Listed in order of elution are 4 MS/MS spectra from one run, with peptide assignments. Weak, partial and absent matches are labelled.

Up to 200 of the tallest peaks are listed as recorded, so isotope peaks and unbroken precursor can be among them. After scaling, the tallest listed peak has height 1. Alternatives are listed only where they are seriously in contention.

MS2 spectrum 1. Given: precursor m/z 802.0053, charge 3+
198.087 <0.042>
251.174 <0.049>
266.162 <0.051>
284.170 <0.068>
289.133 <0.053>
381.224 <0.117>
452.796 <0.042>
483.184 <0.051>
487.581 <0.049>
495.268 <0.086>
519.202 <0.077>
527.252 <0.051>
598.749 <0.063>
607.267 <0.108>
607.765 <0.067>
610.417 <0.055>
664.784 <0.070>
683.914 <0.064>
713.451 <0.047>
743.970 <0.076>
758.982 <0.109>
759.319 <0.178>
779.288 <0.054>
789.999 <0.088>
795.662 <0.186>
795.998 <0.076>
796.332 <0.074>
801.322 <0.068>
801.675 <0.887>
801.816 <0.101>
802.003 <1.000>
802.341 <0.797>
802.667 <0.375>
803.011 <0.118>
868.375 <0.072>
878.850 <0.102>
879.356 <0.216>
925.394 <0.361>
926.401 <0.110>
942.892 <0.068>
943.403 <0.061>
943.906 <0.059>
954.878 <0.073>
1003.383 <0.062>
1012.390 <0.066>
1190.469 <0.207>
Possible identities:
1. GASSTDKPESDDC[Carbamidomethyl]KGEEDNPHK selected as M+1	0.90
Elemental formula: C94H147N29O43S | Order not fixed by the main ion series: G1-A2, S3-D6, P8-D11, E16-D18, H21-K22
Peaks accounted for: 198.09 is b3-H2O, 266.16 is y2-H2O, 284.17 is y2, 289.13 is int(C[Carbamidomethyl]K), 381.22 is y3, 495.27 is y4, 519.20 is b6, 527.25 is y9 2+, 598.75 is y10-NH3 2+, 607.27 is y10 2+, 607.77 is y10 2+ isotope, 664.78 is y11 2+, 758.98 is y20 3+, 759.32 is b15-H2O 2+, 795.66 is p-H2O 3+, 796.00 is p-H2O 3+ isotope, 796.33 is p-H2O 3+ 2nd isotope, 868.38 is y7, 878.85 is y15 2+, 879.36 is y15 2+ isotope, 925.39 is y8, 926.40 is y8 isotope, 942.89 is y16 2+, 954.88 is b18 2+, 1003.38 is b19-NH3 2+, 1190.47 is b12

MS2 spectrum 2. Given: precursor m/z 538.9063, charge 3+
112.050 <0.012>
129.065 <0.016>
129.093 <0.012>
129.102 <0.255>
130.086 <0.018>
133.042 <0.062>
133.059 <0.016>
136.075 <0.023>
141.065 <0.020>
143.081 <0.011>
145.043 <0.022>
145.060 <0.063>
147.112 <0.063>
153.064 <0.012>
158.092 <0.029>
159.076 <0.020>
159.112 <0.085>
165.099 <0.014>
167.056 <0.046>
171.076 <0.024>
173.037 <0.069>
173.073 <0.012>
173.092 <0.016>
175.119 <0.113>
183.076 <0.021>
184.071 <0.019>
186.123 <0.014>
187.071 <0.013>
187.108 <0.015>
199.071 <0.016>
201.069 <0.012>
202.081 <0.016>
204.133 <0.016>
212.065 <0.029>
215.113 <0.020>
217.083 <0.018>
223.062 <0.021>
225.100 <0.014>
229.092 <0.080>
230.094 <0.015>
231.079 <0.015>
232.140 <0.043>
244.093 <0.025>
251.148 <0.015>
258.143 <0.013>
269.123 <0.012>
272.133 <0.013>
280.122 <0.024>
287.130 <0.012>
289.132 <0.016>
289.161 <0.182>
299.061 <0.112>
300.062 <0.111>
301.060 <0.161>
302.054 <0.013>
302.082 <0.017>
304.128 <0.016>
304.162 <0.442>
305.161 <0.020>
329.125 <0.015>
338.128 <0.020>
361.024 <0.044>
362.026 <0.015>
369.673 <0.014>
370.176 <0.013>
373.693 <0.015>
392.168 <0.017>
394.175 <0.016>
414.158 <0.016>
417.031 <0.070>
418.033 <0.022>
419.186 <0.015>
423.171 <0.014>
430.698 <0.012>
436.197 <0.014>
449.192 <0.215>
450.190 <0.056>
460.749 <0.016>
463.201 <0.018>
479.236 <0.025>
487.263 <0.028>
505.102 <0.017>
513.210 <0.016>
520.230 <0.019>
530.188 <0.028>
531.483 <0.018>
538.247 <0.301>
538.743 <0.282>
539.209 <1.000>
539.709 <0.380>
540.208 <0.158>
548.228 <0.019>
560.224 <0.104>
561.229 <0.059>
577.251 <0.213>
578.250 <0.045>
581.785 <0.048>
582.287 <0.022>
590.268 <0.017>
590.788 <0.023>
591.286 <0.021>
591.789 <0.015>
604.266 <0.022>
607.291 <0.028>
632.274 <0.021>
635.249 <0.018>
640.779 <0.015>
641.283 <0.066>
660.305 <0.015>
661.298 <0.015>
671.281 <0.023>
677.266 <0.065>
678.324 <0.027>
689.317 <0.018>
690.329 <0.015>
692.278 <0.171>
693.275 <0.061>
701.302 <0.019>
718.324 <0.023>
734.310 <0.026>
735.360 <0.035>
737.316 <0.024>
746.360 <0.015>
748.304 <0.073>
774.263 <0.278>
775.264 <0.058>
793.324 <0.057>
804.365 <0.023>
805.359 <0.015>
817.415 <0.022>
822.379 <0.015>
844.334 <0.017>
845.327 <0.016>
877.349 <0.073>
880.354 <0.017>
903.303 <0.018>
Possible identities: none found

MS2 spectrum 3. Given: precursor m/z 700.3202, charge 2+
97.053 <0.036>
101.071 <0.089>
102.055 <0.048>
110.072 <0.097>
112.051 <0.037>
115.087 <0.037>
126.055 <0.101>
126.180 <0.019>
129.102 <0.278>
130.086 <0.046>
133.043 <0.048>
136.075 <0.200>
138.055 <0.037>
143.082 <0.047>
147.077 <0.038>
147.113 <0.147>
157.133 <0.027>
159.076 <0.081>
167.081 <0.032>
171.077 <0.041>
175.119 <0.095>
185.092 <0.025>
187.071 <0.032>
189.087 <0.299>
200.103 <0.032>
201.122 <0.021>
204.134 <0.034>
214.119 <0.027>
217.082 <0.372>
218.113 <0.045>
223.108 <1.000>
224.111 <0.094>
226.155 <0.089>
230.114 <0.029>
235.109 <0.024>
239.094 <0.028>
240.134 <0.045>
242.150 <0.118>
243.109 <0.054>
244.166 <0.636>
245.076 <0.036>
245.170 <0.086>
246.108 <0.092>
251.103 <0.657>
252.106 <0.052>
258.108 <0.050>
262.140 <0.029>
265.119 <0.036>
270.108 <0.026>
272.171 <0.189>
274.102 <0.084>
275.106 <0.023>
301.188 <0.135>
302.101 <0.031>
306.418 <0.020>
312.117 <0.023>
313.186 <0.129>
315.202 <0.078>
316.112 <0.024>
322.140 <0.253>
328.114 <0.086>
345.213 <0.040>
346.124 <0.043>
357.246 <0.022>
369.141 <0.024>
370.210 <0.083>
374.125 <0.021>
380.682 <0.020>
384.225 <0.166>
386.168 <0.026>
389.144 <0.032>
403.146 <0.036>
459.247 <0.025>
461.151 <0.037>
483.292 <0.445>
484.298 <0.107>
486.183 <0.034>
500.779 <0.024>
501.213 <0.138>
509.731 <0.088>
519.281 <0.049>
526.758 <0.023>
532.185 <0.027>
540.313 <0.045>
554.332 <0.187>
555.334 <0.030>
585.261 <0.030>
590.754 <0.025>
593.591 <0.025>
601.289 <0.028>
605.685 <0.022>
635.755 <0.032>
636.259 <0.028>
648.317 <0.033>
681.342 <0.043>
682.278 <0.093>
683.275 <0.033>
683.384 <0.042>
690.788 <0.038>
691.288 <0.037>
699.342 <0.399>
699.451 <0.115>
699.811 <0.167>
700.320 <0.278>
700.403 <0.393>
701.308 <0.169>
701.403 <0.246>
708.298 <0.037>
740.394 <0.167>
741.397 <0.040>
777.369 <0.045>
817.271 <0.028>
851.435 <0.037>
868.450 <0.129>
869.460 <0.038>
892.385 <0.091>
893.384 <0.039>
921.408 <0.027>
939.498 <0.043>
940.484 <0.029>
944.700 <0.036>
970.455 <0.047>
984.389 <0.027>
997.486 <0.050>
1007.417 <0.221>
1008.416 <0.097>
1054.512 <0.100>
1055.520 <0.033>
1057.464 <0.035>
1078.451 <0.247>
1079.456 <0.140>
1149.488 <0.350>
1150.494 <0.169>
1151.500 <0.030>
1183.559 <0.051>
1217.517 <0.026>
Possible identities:
1. SEEDAQE[Carbamidomethyl]APAAPK	0.75
Peaks accounted for: 101.07 is imm Q, 102.06 is imm E, 129.10 is y1-H2O, 130.09 is y1-NH3, 147.11 is y1, 189.09 is a2, 217.08 is b2, 226.16 is y2-H2O, 240.13 is int(APA), 244.17 is y2, 245.17 is y2 isotope, 315.20 is y3, 316.11 is int(EDA), 328.11 is b3-H2O, 346.12 is b3, 386.17 is int(AQE[Carbamidomethyl]), 461.15 is b4, 483.29 is y5, 484.30 is y5 isotope, 532.19 is b5, 554.33 is y6, 555.33 is y6 isotope, 700.32 is p 2+, 740.39 is y7, 741.40 is y7 isotope, 868.45 is y8, 869.46 is y8 isotope, 939.50 is y9, 1054.51 is y10, 1055.52 is y10 isotope, 1183.56 is y11

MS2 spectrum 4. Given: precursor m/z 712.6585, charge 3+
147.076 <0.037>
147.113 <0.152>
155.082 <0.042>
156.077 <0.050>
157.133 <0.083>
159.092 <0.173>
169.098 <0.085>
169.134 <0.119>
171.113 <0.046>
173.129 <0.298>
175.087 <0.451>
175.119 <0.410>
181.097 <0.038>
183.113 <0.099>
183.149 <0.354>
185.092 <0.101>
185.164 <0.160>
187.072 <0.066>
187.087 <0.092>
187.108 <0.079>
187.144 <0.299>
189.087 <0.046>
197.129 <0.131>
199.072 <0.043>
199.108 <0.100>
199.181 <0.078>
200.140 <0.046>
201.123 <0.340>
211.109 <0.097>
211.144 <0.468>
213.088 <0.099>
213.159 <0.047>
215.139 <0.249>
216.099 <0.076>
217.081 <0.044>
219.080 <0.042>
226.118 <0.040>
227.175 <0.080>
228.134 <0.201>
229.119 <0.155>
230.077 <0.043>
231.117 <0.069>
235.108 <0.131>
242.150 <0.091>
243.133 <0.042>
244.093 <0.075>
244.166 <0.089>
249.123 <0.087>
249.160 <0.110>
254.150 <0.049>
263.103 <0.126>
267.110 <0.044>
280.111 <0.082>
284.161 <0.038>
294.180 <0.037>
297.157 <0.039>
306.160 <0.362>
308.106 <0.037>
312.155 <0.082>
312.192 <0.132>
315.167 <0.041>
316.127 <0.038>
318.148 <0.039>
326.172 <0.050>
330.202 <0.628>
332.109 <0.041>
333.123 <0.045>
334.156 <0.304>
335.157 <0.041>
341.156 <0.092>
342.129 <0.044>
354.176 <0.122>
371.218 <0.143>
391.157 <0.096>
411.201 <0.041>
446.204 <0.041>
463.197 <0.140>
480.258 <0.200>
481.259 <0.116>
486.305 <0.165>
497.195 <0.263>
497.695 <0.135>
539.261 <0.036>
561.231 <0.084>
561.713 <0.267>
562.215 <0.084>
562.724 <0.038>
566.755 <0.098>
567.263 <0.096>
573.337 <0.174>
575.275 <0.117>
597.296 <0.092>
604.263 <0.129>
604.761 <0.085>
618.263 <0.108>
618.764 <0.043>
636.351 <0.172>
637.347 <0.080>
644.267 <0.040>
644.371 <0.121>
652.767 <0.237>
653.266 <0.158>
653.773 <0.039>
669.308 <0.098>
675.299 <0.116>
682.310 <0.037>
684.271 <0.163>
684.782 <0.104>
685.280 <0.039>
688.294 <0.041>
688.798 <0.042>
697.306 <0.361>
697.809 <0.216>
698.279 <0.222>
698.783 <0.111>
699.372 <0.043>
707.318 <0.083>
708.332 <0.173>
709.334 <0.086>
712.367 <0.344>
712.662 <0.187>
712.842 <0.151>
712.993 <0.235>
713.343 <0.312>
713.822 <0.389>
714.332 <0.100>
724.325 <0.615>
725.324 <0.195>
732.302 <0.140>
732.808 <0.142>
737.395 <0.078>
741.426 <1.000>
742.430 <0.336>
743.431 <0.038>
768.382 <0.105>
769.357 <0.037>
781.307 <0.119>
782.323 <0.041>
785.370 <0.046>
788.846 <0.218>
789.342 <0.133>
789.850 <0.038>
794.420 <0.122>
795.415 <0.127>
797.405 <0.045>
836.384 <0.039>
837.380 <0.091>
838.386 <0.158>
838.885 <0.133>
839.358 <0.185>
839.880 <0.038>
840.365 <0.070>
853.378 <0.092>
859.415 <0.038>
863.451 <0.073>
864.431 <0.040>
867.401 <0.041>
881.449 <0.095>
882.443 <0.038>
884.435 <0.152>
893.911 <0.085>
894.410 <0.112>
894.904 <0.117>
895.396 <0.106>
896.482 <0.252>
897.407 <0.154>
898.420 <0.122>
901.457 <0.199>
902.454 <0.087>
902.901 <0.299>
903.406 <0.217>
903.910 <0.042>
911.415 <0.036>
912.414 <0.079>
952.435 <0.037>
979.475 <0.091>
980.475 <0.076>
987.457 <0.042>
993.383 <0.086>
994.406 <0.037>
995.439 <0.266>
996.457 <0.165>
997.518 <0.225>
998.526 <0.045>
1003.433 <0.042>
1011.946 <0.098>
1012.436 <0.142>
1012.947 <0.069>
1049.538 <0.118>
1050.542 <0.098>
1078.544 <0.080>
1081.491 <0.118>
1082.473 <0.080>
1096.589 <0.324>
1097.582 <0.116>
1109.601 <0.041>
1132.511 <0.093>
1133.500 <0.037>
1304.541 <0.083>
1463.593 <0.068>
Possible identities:
1. ISEQGIDPDELC[Carbamidomethyl]PASPTLR plus a calcium ion in place of two protons (+37.947 Da), site not determined	0.90
Peaks accounted for: 173.13 is a2, 175.12 is y1, 183.11 is b2-H2O, 201.12 is b2, 294.18 is int(PTL-H2O), 312.19 is int(PTL), 326.17 is int(IDP), 342.13 is int(PDE), 371.22 is y7 2+, 486.31 is y4, 573.34 is y5, 644.37 is y6, 712.66 is p 3+, 712.99 is p 3+ isotope, 741.43 is y7, 742.43 is y7 isotope, 743.43 is y7 2nd isotope, 781.31 is b7, 884.44 is y8-NH3, 901.46 is y8, 902.45 is y8 isotope, 993.38 is b9, 997.52 is y9-NH3, 998.53 is y9-NH3 isotope, 1003.43 is y18-NH3 2+, 1011.95 is y18 2+

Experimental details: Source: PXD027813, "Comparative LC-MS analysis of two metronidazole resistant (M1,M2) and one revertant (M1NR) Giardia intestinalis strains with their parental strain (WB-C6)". Species of origin: Giardia lamblia ATCC 50803. Proteomic comparison of two UV-mutagenesis-derived, in vitro selected metronidazole-resistant Giardia intestinalis lines (M1, M2) and a spontaneous sensitive revertant (M1NR) with their parental line WB-C6, to find changes underlying metronidazole resistance. Four replicates per line were grown without metronidazole; M1 was also grown with 20 µM metronidazole. The sample: material: trophozoite cells; medium: TYI-S-33; strain: WB-C6; genotype: parental, metronidazole sensitive. Proteolytic enzyme: trypsin. Acquisition details: instrument Q Exactive Plus, fragmentation HCD.